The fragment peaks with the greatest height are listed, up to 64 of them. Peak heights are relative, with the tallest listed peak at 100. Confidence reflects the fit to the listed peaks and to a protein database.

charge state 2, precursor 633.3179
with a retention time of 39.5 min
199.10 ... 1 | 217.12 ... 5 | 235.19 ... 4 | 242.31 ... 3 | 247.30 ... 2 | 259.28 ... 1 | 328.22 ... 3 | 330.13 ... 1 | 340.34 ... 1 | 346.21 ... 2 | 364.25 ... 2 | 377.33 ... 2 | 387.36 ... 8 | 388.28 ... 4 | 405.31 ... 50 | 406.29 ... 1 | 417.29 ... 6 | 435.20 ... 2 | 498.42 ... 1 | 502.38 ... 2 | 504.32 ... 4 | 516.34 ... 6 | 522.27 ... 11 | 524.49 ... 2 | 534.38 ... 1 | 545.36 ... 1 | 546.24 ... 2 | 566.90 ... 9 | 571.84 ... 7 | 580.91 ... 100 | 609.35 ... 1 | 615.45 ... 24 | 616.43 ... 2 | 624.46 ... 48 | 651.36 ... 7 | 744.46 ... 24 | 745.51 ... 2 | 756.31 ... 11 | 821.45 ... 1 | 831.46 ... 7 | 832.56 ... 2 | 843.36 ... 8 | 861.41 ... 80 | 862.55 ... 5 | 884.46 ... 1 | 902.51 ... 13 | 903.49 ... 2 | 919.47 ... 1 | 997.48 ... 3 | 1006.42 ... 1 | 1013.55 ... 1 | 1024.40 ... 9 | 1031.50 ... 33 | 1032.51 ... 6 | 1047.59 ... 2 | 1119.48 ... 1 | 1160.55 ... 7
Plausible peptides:
#1 KLYPIESAEES: 99%
PTMs: none; Molecular formula: C56H88N12O21; Theoretical neutral mass: 1264.6187 Da; Precursor error: +2.0 ppm; Intensity explained: 89%; Bonds covered: 8 of 10; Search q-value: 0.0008; Observed mass: 1264.621 Da; Order not fixed by the main ion series: K1-L2, P4-I5
Annotation:
199.10 ... 1 <none> | 217.12 ... 5 <y2-H2O> | 235.19 ... 4 <y2> | 242.31 ... 3 <b2> | 247.30 ... 2 <none> | 259.28 ... 1 <none> | 328.22 ... 3 <none> | 330.13 ... 1 <none> | 340.34 ... 1 <none> | 346.21 ... 2 <y3-H2O> | 364.25 ... 2 <y3> | 377.33 ... 2 <none> | 387.36 ... 8 <b3-H2O> | 388.28 ... 4 <none> | 405.31 ... 50 <b3> | 406.29 ... 1 <b3 M+1> | 417.29 ... 6 <y4-H2O> | 435.20 ... 2 <y4> | 498.42 ... 1 <none> | 502.38 ... 2 <none> | 504.32 ... 4 <y5-H2O> | 516.34 ... 6 <b9++> | 522.27 ... 11 <y5> | 524.49 ... 2 <none> | 534.38 ... 1 <none> | 545.36 ... 1 <none> | 546.24 ... 2 <none> | 566.90 ... 9 <none> | 571.84 ... 7 <none> | 580.91 ... 100 <b10++> | 609.35 ... 1 <none> | 615.45 ... 24 <b5> | 616.43 ... 2 <b5 M+1> | 624.46 ... 48 <prec-H2O++> | 651.36 ... 7 <y6> | 744.46 ... 24 <b6> | 745.51 ... 2 <b6 M+1> | 756.31 ... 11 <none> | 821.45 ... 1 <none> | 831.46 ... 7 <b7> | 832.56 ... 2 <b7 M+1> | 843.36 ... 8 <y8-H2O> | 861.41 ... 80 <y8> | 862.55 ... 5 <y8 M+1> | 884.46 ... 1 <none> | 902.51 ... 13 <b8> | 903.49 ... 2 <b8 M+1> | 919.47 ... 1 <none> | 997.48 ... 3 <none> | 1006.42 ... 1 <none> | 1013.55 ... 1 <none> | 1024.40 ... 9 <y9> | 1031.50 ... 33 <b9> | 1032.51 ... 6 <b9 M+1> | 1047.59 ... 2 <none> | 1119.48 ... 1 <none> | 1160.55 ... 7 <b10>

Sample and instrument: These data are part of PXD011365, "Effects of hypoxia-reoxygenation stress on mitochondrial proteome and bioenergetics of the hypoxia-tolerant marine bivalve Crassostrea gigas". The material is from Magallana gigas. Sample details: material: gill mitochondria. Cleaved with trypsin. Fragmentation technique: CID. The fragment scans are low resolution (about ±0.5 m/z).